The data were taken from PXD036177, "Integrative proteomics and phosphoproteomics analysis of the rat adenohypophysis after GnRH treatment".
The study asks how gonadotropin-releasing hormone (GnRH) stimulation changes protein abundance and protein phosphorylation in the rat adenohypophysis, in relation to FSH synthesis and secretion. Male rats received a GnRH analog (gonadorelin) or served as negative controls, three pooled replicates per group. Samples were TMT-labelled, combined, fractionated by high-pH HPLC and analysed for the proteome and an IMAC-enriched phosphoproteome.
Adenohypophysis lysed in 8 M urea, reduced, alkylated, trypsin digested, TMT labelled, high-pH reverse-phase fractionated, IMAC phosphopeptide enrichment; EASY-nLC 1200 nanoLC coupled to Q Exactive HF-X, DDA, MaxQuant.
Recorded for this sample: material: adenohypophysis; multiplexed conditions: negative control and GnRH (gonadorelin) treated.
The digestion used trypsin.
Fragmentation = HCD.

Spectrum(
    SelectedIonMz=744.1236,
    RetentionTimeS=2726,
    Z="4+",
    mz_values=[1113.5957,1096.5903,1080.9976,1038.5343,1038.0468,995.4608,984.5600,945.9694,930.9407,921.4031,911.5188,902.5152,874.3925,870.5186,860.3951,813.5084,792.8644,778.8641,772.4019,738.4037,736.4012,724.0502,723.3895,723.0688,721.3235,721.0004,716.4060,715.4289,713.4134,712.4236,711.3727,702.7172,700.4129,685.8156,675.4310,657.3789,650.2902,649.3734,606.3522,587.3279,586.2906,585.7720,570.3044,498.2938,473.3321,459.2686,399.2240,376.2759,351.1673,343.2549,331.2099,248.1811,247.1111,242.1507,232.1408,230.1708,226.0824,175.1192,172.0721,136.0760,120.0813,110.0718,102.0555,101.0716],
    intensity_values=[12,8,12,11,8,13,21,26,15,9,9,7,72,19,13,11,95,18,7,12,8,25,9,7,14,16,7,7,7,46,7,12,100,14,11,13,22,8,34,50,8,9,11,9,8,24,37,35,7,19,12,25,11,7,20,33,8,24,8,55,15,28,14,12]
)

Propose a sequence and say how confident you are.
1) (tmt)-VVNDDC(cam)THEADVYIENGIIQQVGR (prob. 0.99)

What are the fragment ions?
175.1192 = y1, 232.1408 = y2, 331.2099 = y3, 459.2686 = y4, 587.3279 = y5, 700.4129 = y6, 870.5186 = y8, 984.5600 = y9, 1113.5957 = y10, 657.3789 = b4, 772.4019 = b5, 585.7720 = b8 2+, 685.8156 = b10 2+, 792.8644 = b12 2+, 874.3925 = b13 2+, 930.9407 = b14 2+, 995.4608 = b15 2+, 1080.9976 = b17 2+, 570.3044 = y5-NH3, 736.4012 = y13-NH3 2+, 172.0721 = int NG, 242.1507 = int IQ, 101.0716 = immonium Q, 102.0555 = immonium E, 110.0718 = immonium H, 136.0760 = immonium Y, 230.1708 = whole tag

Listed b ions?
b4, b5, b8, b10, b12, b13, b14, b15 and b17.

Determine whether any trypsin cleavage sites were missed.
No site was missed.

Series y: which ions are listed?
y1, y2, y3, y4, y5, y6, y8, y9 and y10.